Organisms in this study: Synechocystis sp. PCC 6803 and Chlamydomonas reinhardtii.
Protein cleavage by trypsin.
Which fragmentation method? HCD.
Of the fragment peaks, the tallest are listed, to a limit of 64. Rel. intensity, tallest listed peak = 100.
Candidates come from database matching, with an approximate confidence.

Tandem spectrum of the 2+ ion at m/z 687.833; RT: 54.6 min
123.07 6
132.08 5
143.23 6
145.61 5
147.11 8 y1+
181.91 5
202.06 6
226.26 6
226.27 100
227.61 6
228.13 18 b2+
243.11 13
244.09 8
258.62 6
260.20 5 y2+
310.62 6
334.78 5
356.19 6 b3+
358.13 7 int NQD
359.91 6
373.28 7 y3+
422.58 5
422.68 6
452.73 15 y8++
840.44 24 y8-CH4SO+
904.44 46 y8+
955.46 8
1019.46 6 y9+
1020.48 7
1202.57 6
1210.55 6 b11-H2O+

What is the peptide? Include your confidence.
INQDPDM(ox)GDLLK - 99%

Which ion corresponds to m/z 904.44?
The annotation at m/z 904.44 is y8+, which stands for the last 8 residues (PDMGDLLK), charge 1+.

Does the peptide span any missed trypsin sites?
None.